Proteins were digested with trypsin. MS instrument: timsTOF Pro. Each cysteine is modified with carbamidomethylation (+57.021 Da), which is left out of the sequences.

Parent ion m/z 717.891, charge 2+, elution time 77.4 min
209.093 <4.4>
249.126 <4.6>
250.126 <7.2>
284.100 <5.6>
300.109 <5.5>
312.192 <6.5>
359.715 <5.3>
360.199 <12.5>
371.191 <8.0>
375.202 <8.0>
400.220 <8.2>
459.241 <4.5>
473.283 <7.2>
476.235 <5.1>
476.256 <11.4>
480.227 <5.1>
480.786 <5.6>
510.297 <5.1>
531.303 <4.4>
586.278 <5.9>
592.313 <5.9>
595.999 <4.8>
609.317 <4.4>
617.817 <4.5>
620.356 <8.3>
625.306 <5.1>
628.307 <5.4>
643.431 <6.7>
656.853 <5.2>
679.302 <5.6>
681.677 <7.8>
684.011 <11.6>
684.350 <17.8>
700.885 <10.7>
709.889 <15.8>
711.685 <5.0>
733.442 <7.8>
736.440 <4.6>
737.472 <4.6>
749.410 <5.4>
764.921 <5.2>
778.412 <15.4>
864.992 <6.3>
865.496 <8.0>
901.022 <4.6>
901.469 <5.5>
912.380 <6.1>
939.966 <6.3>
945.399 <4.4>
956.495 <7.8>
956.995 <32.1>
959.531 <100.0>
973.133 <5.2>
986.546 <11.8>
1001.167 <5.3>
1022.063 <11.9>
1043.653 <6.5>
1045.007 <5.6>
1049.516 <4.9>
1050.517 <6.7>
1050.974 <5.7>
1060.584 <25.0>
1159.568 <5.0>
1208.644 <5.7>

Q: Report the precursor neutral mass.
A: The m/z less the proton mass (1.00728), all multiplied by 2, is 1433.767 Da.

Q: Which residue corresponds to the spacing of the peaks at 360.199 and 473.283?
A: Subtraction gives 113.084, which matches the residue mass of leucine or isoleucine (L/I) (113.084).

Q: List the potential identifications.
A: LNFTPELFLQGR
Match probability: 99%

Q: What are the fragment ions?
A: 360.199 y3, 375.202 b3, 473.283 y4, 476.256 b4, 620.356 y5, 733.442 y6, 959.531 y8, 1060.584 y9

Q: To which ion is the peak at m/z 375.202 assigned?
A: Identity of m/z 375.202: b3 - the first 3 residues (LNF), charge 1+.